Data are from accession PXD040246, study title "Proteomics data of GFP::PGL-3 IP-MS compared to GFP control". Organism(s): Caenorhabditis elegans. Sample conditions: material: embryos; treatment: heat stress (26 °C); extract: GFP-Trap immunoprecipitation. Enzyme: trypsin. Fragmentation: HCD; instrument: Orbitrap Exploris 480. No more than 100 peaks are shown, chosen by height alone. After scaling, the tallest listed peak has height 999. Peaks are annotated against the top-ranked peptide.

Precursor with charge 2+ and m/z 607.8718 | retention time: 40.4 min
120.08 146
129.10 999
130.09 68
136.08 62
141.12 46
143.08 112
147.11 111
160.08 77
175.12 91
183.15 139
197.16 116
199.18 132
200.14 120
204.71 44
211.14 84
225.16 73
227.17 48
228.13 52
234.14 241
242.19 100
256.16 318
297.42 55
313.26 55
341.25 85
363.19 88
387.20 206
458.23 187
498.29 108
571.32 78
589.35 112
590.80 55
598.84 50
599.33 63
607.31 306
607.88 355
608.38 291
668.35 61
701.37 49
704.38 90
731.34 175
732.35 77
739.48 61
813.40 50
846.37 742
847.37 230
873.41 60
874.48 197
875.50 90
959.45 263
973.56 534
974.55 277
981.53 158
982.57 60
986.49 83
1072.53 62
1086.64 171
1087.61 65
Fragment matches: 129.10 is y1-H2O, 973.56 is y9, 234.14 is y2, 874.48 is y8, 1086.64 is y10, 589.35 is y5, 147.11 is y1, 242.19 is b2, 704.38 is y6, 363.19 is y3, 341.25 is b3, 225.16 is b2-NH3, 130.09 is y1-NH3, 739.48 is b7, 313.26 is a3
Proposed peptide: KIVGIDLIESK (99%)
Formula: C55H99N13O17
Calculated mass: 1213.7282 Da
Explained intensity: 34%
Bond coverage: 9 of 10
Protein's organism: Caenorhabditis elegans